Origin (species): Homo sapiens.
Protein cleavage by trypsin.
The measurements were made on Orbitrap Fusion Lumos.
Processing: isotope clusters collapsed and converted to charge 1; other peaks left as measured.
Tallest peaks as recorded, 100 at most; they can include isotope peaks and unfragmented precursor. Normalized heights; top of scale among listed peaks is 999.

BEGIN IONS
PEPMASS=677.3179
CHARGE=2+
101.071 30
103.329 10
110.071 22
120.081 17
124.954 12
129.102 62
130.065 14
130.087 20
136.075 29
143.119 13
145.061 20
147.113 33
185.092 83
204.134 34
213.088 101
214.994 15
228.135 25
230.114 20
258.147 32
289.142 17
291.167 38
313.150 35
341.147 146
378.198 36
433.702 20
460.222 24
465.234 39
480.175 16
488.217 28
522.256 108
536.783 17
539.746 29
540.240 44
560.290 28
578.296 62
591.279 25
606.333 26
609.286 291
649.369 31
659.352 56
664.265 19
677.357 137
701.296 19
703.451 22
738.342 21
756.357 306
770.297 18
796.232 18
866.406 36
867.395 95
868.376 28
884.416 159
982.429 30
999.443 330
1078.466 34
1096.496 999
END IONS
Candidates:
  KEYDQEREEK, probability 90%
PTMs: none
Formula: C56H88N16O23
Monoisotopic mass: 1352.6208 Da
Protein match: Golgin subfamily A member 4 (GOLGA4, Q13439)
Position in protein: 1969-1978
Observed mass: 1352.621 Da
Order not fixed by the main ion series: K1-E2, Y3-E8
Peak identities:
147.113: y1
1096.496: y8
258.147: b2
539.746: b8++
129.102: y1-H2O
130.087: y1-NH3
540.240: y8-NH3++
101.071: imm. Q
136.075: imm. Y